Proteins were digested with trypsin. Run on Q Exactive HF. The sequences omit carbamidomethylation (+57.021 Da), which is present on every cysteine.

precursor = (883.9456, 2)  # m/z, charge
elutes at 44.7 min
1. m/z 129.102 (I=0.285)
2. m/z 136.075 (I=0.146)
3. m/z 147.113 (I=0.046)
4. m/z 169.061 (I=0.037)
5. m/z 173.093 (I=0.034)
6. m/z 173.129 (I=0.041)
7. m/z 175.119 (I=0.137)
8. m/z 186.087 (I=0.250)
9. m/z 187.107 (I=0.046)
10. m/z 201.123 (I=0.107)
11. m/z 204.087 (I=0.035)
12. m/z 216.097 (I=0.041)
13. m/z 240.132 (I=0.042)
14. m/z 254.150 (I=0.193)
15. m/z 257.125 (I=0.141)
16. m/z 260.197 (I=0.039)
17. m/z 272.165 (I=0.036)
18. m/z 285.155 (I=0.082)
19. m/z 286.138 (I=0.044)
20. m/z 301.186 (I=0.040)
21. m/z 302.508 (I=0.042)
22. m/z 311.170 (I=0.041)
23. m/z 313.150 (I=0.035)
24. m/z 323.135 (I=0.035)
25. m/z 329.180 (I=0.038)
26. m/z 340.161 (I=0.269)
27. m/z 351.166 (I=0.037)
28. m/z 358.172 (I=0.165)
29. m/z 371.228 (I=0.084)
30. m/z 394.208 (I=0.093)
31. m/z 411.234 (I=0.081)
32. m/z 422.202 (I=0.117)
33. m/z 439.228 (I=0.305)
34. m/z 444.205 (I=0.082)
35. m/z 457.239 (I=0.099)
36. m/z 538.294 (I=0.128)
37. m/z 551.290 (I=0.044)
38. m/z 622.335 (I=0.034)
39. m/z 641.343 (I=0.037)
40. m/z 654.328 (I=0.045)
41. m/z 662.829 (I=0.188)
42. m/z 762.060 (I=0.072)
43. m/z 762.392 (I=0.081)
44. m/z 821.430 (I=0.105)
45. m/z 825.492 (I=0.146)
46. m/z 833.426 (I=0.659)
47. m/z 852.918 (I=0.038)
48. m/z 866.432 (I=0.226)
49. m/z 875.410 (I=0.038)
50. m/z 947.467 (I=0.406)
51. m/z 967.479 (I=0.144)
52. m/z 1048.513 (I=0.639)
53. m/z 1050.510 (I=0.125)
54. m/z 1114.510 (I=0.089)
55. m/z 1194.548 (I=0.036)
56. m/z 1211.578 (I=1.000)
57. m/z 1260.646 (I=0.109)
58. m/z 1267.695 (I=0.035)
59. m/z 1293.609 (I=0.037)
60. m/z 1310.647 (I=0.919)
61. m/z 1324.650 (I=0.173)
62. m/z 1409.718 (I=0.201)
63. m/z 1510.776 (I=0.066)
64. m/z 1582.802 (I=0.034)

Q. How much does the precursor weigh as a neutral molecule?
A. Taking the proton mass 1.00728 off the m/z and then multiplying by 2 gives 1765.877 Da.

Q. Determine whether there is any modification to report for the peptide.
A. No, none.

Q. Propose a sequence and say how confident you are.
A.
  GQATVVYTNPNAAAYAR (confidence 99%)

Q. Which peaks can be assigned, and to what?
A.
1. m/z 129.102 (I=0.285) [unassigned]
2. m/z 136.075 (I=0.146) [imm(Y)]
3. m/z 147.113 (I=0.046) [unassigned]
4. m/z 169.061 (I=0.037) [b2-NH3]
5. m/z 173.093 (I=0.034) [internal-AT]
6. m/z 173.129 (I=0.041) [internal-TV-CO]
7. m/z 175.119 (I=0.137) [y1]
8. m/z 186.087 (I=0.250) [b2]
9. m/z 187.107 (I=0.046) [unassigned]
10. m/z 201.123 (I=0.107) [internal-TV]
11. m/z 204.087 (I=0.035) [unassigned]
12. m/z 216.097 (I=0.041) [internal-TN]
13. m/z 240.132 (I=0.042) [unassigned]
14. m/z 254.150 (I=0.193) [unassigned]
15. m/z 257.125 (I=0.141) [b3]
16. m/z 260.197 (I=0.039) [unassigned]
17. m/z 272.165 (I=0.036) [unassigned]
18. m/z 285.155 (I=0.082) [unassigned]
19. m/z 286.138 (I=0.044) [unassigned]
20. m/z 301.186 (I=0.040) [unassigned]
21. m/z 302.508 (I=0.042) [unassigned]
22. m/z 311.170 (I=0.041) [unassigned]
23. m/z 313.150 (I=0.035) [internal-TNP]
24. m/z 323.135 (I=0.035) [unassigned]
25. m/z 329.180 (I=0.038) [unassigned]
26. m/z 340.161 (I=0.269) [b4-H2O]
27. m/z 351.166 (I=0.037) [unassigned]
28. m/z 358.172 (I=0.165) [b4]
29. m/z 371.228 (I=0.084) [internal-ATVV]
30. m/z 394.208 (I=0.093) [unassigned]
31. m/z 411.234 (I=0.081) [unassigned]
32. m/z 422.202 (I=0.117) [unassigned]
33. m/z 439.228 (I=0.305) [b5-H2O]
34. m/z 444.205 (I=0.082) [unassigned]
35. m/z 457.239 (I=0.099) [b5]
36. m/z 538.294 (I=0.128) [b6-H2O]
37. m/z 551.290 (I=0.044) [y5]
38. m/z 622.335 (I=0.034) [y6]
39. m/z 641.343 (I=0.037) [unassigned]
40. m/z 654.328 (I=0.045) [unassigned]
41. m/z 662.829 (I=0.188) [unassigned]
42. m/z 762.060 (I=0.072) [unassigned]
43. m/z 762.392 (I=0.081) [unassigned]
44. m/z 821.430 (I=0.105) [unassigned]
45. m/z 825.492 (I=0.146) [unassigned]
46. m/z 833.426 (I=0.659) [y8]
47. m/z 852.918 (I=0.038) [unassigned]
48. m/z 866.432 (I=0.226) [unassigned]
49. m/z 875.410 (I=0.038) [unassigned]
50. m/z 947.467 (I=0.406) [y9]
51. m/z 967.479 (I=0.144) [unassigned]
52. m/z 1048.513 (I=0.639) [y10]
53. m/z 1050.510 (I=0.125) [unassigned]
54. m/z 1114.510 (I=0.089) [unassigned]
55. m/z 1194.548 (I=0.036) [y11-NH3]
56. m/z 1211.578 (I=1.000) [y11]
57. m/z 1260.646 (I=0.109) [unassigned]
58. m/z 1267.695 (I=0.035) [unassigned]
59. m/z 1293.609 (I=0.037) [y12-NH3]
60. m/z 1310.647 (I=0.919) [y12]
61. m/z 1324.650 (I=0.173) [unassigned]
62. m/z 1409.718 (I=0.201) [y13]
63. m/z 1510.776 (I=0.066) [y14]
64. m/z 1582.802 (I=0.034) [unassigned]

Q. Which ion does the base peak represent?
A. The peak at m/z 1211.578 is the ion y11, which here means the last 11 residues (YTNPNAAAYAR), charge 1+.

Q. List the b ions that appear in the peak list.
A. b2, b3, b4 and b5.

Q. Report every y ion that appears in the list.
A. y1, y5, y6, y8, y9, y10, y11, y12, y13 and y14.

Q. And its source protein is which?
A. RRM domain-containing protein (A0A7M7T9M4), residues 285 to 301.